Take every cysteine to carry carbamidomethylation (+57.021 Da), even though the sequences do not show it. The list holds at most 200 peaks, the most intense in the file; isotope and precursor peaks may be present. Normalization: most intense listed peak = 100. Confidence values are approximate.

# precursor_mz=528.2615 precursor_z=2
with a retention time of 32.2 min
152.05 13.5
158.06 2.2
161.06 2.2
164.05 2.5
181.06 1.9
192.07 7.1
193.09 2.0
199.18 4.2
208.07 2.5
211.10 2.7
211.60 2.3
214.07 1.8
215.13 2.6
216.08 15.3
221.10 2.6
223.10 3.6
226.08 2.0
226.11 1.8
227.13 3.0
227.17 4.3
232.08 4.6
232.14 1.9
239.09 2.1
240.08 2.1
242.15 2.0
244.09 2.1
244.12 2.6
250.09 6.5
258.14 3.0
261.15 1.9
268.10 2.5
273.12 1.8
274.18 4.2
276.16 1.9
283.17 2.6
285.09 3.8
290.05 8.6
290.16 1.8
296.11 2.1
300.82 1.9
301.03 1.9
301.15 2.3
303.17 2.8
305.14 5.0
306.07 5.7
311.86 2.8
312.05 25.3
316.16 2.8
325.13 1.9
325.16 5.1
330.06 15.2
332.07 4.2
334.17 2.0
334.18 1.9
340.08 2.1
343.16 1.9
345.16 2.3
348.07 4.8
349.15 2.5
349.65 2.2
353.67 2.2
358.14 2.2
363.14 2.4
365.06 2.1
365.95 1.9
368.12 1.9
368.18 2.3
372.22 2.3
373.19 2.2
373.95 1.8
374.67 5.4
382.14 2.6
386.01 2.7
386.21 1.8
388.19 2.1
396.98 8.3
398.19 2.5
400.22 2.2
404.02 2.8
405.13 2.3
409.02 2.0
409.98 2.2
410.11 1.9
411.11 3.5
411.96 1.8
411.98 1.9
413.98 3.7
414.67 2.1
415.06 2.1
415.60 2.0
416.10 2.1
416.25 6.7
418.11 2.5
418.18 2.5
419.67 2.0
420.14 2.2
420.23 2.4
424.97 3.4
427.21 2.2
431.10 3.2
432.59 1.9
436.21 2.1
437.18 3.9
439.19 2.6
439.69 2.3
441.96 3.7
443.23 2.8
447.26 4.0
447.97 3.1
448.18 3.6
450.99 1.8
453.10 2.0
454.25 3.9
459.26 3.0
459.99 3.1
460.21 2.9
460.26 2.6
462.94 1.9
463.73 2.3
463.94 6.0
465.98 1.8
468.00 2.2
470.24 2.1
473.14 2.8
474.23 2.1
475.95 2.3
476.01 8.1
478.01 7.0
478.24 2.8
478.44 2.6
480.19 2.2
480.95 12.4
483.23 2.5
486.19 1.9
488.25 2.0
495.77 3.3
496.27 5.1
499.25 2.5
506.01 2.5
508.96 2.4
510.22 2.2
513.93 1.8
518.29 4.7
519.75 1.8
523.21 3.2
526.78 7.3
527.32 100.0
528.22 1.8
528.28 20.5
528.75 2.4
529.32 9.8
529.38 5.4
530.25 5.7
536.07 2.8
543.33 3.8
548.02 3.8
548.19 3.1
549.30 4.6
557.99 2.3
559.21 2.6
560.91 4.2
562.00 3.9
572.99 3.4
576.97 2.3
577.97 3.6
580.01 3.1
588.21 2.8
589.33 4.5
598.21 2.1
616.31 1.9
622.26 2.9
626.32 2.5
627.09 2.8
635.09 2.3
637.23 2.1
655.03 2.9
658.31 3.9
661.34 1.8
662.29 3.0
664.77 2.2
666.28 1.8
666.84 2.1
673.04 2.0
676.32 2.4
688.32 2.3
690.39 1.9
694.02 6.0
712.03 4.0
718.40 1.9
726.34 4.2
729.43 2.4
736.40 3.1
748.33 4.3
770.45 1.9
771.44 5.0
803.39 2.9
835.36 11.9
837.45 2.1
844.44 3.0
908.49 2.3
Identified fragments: y_2-17 at 258.14, y_4 at 447.26, b_5-64 at 474.23, prec-64^2 at 496.27, y_5 at 518.29, prec-17^2 at 519.75, y_6 at 589.33, b_7-64 at 616.31, b_7-18 at 662.29, y_7-18 at 718.40, y_7 at 736.40, y_8 at 837.45, y_9 at 908.49
Best hit: M[+15.9949]ATFAAATQK (confidence 90%)
Chemical formula: C45H74N12O15S
Precursor mass error: -3.1 ppm
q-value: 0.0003
Source protein: Phage particle protein (gp48, A9J7E5)
Observed mass: 1054.508 Da

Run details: The sample was obtained from Pseudomonas phage LUZ19. Enzyme used for proteolysis: trypsin. The data come from impact II.